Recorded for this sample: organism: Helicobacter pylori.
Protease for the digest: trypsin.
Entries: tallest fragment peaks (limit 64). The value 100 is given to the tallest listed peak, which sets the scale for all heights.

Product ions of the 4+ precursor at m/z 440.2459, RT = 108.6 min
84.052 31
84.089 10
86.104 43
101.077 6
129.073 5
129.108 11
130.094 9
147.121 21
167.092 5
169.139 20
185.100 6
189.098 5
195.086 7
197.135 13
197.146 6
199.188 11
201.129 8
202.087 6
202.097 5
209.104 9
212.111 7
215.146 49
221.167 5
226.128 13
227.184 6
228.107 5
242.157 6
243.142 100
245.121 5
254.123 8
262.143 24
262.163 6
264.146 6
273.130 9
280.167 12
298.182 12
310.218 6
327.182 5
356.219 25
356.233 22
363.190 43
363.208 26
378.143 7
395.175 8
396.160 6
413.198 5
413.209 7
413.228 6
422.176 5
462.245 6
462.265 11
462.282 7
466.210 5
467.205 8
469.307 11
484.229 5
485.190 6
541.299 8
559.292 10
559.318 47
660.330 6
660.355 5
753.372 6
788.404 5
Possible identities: {"IEIIQTSNAQTPVTDK": "weak, 50%", "IEILQTSNAQTPVTDK": "weak, 50%"}
The I/L forms fit the peaks equally well.
What each peak is (top candidate):
- y2, 262.143
- y3, 363.190
- y4, 462.265
- y5, 559.318
- y6, 660.355
- y7, 788.404
- b3, 356.219
- b4, 469.307
- y5-H2O, 541.299
- PVTD internal, 413.209